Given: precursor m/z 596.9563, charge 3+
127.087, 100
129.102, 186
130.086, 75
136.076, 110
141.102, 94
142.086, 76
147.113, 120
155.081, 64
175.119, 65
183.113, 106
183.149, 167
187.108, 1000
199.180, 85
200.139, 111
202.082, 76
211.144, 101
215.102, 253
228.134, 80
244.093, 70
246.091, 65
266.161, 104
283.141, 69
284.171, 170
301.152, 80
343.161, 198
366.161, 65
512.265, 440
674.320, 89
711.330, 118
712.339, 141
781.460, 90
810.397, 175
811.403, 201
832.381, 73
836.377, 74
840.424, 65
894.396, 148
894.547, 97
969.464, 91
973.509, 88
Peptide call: DVQVMNEGPGHIPMHK [90%]
Modified residues: none | Elemental formula: C76H121N23O23S2 | Matched intensity: 64% | Backbone bonds with an ion: 7 of 15 | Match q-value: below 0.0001 | Protein: ThiC-associated domain-containing protein (LOC100787350, I1N019) | Residues: 420-435 | Taxon: Glycine max | Residues whose order the peaks leave open: D1-V2, M5-E7, G8-I12, P13-M14
Peak identities: 147.113 (y1), 284.171 (y2), 512.265 (y4), 973.509 (y9), 674.320 (y12^2), 215.102 (b2), 343.161 (b3), 129.102 (y1-H2O), 130.086 (y1-NH3), 266.161 (y2-H2O), 187.108 (a2), 127.087 (int(GP-CO)), 155.081 (int(GP)), 183.149 (int(IP-CO)), 200.139 (int(VQ-CO)), 211.144 (int(IP)), 228.134 (int(VQ)), 244.093 (int(NE)), 246.091 (int(MN)), 366.161 (int(PMH))

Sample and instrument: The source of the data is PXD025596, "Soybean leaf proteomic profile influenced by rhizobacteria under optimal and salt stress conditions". The sample comes from Glycine max. Sample conditions: material: leaf; setting: growth chamber, vermiculite; time: 28 days after planting. Digestion enzyme: trypsin. Tandem mass spectra were obtained on Q Exactive HF.